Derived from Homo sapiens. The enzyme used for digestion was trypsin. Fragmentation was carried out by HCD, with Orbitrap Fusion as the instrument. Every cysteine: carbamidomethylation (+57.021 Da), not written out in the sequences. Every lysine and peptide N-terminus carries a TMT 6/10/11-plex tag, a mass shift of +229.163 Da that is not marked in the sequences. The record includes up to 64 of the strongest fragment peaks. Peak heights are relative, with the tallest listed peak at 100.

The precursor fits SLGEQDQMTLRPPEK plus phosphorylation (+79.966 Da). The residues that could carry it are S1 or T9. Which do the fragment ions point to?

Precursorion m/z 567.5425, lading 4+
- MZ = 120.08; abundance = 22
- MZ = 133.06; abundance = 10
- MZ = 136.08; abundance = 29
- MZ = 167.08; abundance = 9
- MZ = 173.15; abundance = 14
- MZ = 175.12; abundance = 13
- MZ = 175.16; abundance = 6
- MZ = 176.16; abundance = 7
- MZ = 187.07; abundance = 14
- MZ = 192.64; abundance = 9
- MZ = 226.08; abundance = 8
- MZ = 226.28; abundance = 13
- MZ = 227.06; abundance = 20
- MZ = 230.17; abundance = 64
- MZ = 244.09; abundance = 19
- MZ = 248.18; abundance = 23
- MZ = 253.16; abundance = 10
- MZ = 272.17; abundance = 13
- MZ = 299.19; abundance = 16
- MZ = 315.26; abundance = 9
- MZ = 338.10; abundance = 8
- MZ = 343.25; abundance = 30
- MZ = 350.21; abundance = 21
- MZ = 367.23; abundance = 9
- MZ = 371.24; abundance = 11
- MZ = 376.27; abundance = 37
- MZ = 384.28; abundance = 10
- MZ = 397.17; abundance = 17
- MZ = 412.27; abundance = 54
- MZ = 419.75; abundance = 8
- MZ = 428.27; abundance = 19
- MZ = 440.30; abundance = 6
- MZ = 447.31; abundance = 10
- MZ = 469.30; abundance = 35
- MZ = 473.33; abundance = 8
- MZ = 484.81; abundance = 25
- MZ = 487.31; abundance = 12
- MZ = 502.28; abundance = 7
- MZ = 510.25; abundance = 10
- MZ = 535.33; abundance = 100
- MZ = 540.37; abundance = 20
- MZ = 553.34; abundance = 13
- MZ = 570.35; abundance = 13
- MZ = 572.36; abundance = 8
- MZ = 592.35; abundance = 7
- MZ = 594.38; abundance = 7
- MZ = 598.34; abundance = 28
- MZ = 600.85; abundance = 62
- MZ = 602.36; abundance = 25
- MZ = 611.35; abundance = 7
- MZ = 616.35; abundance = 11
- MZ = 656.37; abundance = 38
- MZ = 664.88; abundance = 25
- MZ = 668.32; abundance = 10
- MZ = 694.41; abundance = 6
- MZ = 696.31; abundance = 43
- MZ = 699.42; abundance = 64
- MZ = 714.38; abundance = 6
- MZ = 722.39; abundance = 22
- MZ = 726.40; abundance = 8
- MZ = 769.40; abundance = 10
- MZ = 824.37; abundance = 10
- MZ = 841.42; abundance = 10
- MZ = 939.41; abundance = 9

Modification site S1, peptide S(+79.97)LGEQDQMTLRPPEK. The fragment evidence, y7++ at 535.33, y8++ at 600.85 and b4 at 696.31, agrees with S1 but not with T9.

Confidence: firm, 99%
Fragment ions:
376.27 y1
253.16 y2++
602.36 y3
699.42 y4
350.21 y4++
428.27 y5++
484.81 y6++
535.33 y7++
600.85 y8++
664.88 y9++
722.39 y10++
397.17 b1
510.25 b2
696.31 b4
824.37 b5
939.41 b6
487.31 y2-H2O
419.75 y5-NH3++
656.37 y9-NH3++
412.27 b2-H3PO4
469.30 b3-H3PO4
598.34 b4-H3PO4
726.40 b5-H3PO4
841.42 b6-H3PO4
668.32 a4
187.07 GE internal
244.09 QD internal
371.24 TLR internal
502.28 MTLR internal
230.17 cleaved tag